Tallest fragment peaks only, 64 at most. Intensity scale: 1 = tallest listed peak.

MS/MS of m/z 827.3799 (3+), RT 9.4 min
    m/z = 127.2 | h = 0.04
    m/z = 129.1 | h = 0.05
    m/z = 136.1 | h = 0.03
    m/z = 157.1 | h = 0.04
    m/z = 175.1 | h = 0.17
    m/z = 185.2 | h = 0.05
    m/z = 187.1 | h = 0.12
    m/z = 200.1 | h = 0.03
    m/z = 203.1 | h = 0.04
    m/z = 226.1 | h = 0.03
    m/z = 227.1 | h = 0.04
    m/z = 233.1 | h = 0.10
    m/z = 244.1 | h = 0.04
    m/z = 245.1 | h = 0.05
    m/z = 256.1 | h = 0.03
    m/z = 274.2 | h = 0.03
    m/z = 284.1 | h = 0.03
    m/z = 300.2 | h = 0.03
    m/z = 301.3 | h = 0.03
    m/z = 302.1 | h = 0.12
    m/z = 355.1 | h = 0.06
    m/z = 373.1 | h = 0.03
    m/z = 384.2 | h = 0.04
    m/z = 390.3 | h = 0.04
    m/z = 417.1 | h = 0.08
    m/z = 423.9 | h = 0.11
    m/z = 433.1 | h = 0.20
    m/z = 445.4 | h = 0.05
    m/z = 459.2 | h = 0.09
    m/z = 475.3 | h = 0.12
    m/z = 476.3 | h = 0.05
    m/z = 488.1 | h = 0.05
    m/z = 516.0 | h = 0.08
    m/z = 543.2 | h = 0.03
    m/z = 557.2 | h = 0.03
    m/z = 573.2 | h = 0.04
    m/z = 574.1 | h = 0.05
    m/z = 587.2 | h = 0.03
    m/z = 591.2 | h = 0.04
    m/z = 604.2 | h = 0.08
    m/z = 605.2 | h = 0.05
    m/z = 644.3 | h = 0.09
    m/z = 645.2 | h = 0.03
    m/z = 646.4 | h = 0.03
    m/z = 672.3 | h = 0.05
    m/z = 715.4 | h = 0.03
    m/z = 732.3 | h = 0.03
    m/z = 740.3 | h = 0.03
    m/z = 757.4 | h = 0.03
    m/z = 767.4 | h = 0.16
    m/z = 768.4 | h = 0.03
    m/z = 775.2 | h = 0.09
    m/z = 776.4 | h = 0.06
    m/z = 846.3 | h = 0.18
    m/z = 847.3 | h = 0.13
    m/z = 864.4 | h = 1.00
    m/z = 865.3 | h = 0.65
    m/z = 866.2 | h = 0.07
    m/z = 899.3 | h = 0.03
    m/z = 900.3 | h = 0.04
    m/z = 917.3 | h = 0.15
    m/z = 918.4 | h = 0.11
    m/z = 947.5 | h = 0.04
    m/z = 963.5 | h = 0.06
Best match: AMAKDEEAALADGEDVPYENSVR 0.99
Calculated mass: 2479.1173 Da; Precursor mass error: +0.2 ppm; Share of listed intensity explained: 59%; Cleavages seen: 10 of 22; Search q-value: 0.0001; Neutral mass: 2479.118 Da; Stretches of unproven order: A1-M2, A3-E7, L10-D15, N20-V22
Peak annotations:
136.1 → imm. Y
157.1 → y1-H2O
175.1 → y1
203.1 → b2
423.9 → b8++
459.2 → b9++
475.3 → y4
476.3 → y4 isotope
587.2 → y5-NH3
604.2 → y5
767.4 → y6
768.4 → y6 isotope
775.2 → b7
776.4 → b7 isotope
846.3 → b8
864.4 → y7
865.3 → y7 isotope
899.3 → b9-H2O
917.3 → b9
918.4 → b9 isotope
963.5 → y8

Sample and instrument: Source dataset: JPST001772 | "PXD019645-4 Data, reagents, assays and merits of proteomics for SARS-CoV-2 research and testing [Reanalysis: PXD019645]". Digestion: trypsin. Acquisition instrument: Orbitrap Fusion Lumos. MS2 resolution: low (0.5 m/z tolerance).